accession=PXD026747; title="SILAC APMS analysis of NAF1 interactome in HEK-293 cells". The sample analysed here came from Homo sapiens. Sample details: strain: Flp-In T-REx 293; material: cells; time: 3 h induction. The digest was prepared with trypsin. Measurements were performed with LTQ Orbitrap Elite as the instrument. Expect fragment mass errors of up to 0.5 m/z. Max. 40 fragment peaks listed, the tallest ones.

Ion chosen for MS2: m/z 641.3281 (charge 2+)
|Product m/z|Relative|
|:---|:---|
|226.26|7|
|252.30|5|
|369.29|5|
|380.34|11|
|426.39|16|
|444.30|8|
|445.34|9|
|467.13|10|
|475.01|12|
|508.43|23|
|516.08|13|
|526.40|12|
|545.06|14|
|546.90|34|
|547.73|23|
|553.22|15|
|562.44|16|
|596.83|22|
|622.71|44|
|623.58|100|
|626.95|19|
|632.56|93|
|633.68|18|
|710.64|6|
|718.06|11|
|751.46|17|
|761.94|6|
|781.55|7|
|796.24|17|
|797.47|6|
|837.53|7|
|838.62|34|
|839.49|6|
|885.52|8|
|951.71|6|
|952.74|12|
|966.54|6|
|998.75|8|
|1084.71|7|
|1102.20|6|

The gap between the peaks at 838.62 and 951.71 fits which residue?
A gap of 113.09 fits leucine or isoleucine (L/I), residue mass 113.08.

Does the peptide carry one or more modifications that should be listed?
Yes. Modification entry: a heavy SILAC label on R12.

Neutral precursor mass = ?
With 1.00728 as the proton mass, (m/z − 1.00728) × 2 = 1280.642 Da.

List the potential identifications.
ASTALSNEQQAR[Label:13C(6)] (0.99)

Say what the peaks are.
precursor-H2O++ = 632.56, y7 = 838.62, y4 = 508.43, y6 = 751.46, y10++ = 562.44, b5-H2O = 426.39, y3 = 380.34, b9-NH3 = 885.52, b5 = 444.30, b11-NH3 = 1084.71, y8 = 951.71, y7 isotope = 839.49, y2 = 252.30

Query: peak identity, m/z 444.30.
Peak at m/z 444.30, assigned b5: the first 5 residues (ASTAL), charge 1+.

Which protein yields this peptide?
Nucleoprotein TPR (TPR, P12270), residues 1054 to 1065.

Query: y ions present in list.
y2, y3, y4, y6, y7, y8 and y10.